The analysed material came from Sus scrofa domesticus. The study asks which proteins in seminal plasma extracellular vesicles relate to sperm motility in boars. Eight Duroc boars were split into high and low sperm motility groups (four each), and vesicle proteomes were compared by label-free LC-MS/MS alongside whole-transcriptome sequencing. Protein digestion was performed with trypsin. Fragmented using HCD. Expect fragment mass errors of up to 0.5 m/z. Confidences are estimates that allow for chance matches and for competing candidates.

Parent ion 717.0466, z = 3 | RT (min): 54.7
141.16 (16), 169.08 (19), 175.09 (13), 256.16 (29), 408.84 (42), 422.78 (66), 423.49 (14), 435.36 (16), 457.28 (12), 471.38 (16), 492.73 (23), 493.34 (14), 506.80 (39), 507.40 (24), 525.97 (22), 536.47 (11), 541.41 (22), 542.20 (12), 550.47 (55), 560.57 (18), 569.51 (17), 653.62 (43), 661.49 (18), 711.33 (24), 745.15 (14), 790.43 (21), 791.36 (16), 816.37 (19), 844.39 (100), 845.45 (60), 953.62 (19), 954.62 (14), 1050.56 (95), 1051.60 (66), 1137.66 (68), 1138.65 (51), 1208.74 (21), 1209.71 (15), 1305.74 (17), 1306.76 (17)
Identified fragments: y1 +R = 175.09; y3 +FL = 435.36; y5 +II = 661.49; y6 +E = 790.43; y7 +Y = 953.62; y8 +P = 1050.56; y8 2+ = 525.97; y9 +S = 1137.66; y9 2+ = 569.51; y10 +A = 1208.74; y11 +P = 1305.74; y11 2+ = 653.62; b7 = 844.39; b7 2+ = 422.78; b8 2+ +P = 471.38; b9 2+ +A = 506.80; b10 2+ +S = 550.47; b13 2+ +PYE = 745.15; y9-H2O 2+ = 560.57; b10-H2O 2+ = 541.41; prec-H2O 3+ = 711.33; b7 M+1 = 845.45; y7 M+1 = 954.62; y8 M+1 = 1051.60; y9 M+1 = 1138.65; y10 M+1 = 1209.71; y11 M+1 = 1306.76
Likeliest peptide: YKRDSGHPASPYEIIFLR
Estimated confidence: 99%
Competing matches: none close
Modifications: none
Elemental formula: C99H149N27O27
Explained intensity: 79%
Backbone bonds with an ion: 9 of 17
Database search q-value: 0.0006
Stretches of unproven order: Y1-H7, F16-L17